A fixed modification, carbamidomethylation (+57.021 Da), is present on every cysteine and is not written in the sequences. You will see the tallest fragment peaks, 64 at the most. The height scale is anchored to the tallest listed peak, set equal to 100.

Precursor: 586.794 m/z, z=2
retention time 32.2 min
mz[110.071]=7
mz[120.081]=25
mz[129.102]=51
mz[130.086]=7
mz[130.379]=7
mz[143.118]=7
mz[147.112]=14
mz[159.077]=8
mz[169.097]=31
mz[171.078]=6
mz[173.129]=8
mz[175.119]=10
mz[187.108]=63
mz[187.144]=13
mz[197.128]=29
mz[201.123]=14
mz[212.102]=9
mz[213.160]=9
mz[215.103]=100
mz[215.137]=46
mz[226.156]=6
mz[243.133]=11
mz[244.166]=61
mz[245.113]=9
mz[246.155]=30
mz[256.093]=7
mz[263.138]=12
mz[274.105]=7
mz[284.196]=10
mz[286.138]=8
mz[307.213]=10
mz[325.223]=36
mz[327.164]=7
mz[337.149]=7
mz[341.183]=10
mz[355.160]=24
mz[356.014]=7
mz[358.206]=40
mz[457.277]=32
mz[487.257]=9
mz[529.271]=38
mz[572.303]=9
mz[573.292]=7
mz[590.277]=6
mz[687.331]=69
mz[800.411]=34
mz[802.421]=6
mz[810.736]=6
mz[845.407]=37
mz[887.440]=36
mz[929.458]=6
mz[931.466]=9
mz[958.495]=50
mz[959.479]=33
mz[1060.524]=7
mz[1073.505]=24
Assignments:
147.112 → y1+ +K
244.166 → y2+ +P
358.206 → y3+ +N
457.277 → y4+ +V
572.303 → y5+ +D
687.331 → y6+ +D
800.411 → y7+ +I
887.440 → y8+ +S
958.495 → y9+ +A
1073.505 → y10+ +D
215.103 → b2+ +VD
286.138 → b3+ +A
129.102 → y1-H2O+
130.086 → y1-NH3+
226.156 → y2-H2O+
341.183 → y3-NH3+
355.160 → b4-H2O+
187.108 → a2+
159.077 → internal AS
173.129 → internal SI-CO
201.123 → internal SI
212.102 → internal NP
256.093 → internal DAS-H2O
274.105 → internal DAS
Peptide call: VDASIDDVNPK
Confidence in the match: 99%
Mods: none
Formula: C49H81N13O20
Monoisotopic mass: 1171.5721 Da
Matched intensity: 58%
Cleavages seen: 10 of 10
Neutral mass: 1171.573 Da
Order not shown by the fragments: none

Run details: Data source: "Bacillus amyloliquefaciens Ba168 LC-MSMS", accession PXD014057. Sampled organism(s): Bacillus amyloliquefaciens. Shotgun proteomic profiling of the secreted proteins of the biocontrol strain Bacillus amyloliquefaciens Ba168 to identify antimicrobial proteins active against apple blue mold (Penicillium expansum). A single culture supernatant protein sample was analysed; no comparative groups. Culture supernatant proteins precipitated with ammonium sulfate, FASP digestion with trypsin, C18 desalting; nanoLC-MS/MS on C18 (60 min gradient) with Q Exactive, positive mode, data-dependent top10 HCD. Sample details: strain: Ba168 (CGMCC 6462); material: culture supernatant proteins; medium: inorganic nitrogen medium (glucose, ammonium sulfate); time: 72 h; extract: ammonium sulfate precipitate, tryptic digest. Proteins were subjected to digestion with trypsin. Instrument: Q Exactive.